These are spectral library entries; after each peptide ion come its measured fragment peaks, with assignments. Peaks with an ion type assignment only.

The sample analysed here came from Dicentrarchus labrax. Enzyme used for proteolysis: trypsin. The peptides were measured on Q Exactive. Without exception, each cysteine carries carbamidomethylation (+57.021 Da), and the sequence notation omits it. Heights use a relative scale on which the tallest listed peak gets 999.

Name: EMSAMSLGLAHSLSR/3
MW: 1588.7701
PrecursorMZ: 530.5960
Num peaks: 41
110.0715 211 imm. H
131.0815 214 SA-CO internal
143.1178 89 LG-CO internal
159.0763 162 SA internal
171.1127 70 LG internal
173.1284 294 SL-CO internal
175.0901 82 AM-CO internal
175.1189 170 y1
191.0852 60 MS-CO internal
201.0692 63 MS-H2O internal
201.1230 133 SL internal
203.0846 92 AM internal
209.1032 54 AH internal
219.0795 156 MS internal
233.0952 400 a2
243.0797 132 b2-H2O
258.1448 170 SLG internal
261.0900 80 b2
262.1512 78 y2
272.1060 82 MSA-H2O internal
290.1164 96 MSA internal
300.1669 120 y5^2
326.6795 51 y6-H2O^2
330.1114 301 b3-H2O
335.6843 78 y6^2
375.2345 100 y3
377.1486 52 SAMS internal
389.1848 57 MSLG internal
401.1484 173 b4-H2O
420.7372 300 y8^2
462.2664 440 y4
477.2800 213 y9^2
511.7911 52 y10-H2O^2
520.7953 314 y10^2
586.3156 183 y11^2
599.3253 576 y5
670.3620 765 y6
783.4457 190 y7
840.4672 999 y8
953.5500 232 y9
1040.5847 267 y10
Posterior probability: 99%

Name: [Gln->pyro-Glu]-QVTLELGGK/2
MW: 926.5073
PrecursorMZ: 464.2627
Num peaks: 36
72.0814 392 imm. V
74.0607 469 imm. T
84.0449 94 a1
84.0813 123 imm. K-NH3
86.0969 999 imm. L/I
101.0712 84 imm. Q
101.1077 20 imm. K
102.0551 32 imm. E
129.1022 204 y1-H2O
130.0862 73 y1-NH3
147.1126 140 y1
183.1126 455 a2
186.1235 48 y2-H2O
187.1438 608 TL-CO internal
193.0971 25 b2-H2O
197.1281 24 TL-H2O internal
204.1340 169 y2
211.1074 84 b2
215.1387 234 TL internal
243.1338 119 LE internal
243.1451 23 y3-H2O
261.1553 619 y3
284.1594 23 a3
294.1442 91 b3-H2O
312.1548 257 b3
344.1816 58 TLE internal
350.2052 20 y7-H2O^2
359.2101 20 y7^2
374.2392 513 y4
397.2440 60 a4
407.2287 75 b4-H2O
425.2393 69 b4
485.2713 265 y5-H2O
503.2815 728 y5
616.3654 228 y6
717.4135 74 y7
Posterior probability: 99%

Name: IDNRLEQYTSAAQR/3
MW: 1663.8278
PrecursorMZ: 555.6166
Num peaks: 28
136.0757 778 imm. Y
158.0928 54 y1-NH3
175.1190 348 y1
189.0868 74 TS internal
201.1233 223 a2
229.1181 128 b2
286.1509 96 y2-NH3
292.1316 70 QY internal
357.1869 57 y3-NH3
374.2140 237 y3
435.2277 72 b7^2
445.2510 338 y4
499.2617 104 b4
513.2770 121 NRLE internal
532.2835 999 y5
612.3444 56 b5
633.3310 713 y6
713.3911 73 a6
718.8629 114 y12^2
741.3867 277 b6
767.8662 152 y13-NH3^2
776.3783 180 y13^2
796.3932 281 y7
841.4536 89 a7
869.4470 494 b7
924.4559 62 y8
1004.5176 85 a8
1032.5122 77 b8
Posterior probability: 99%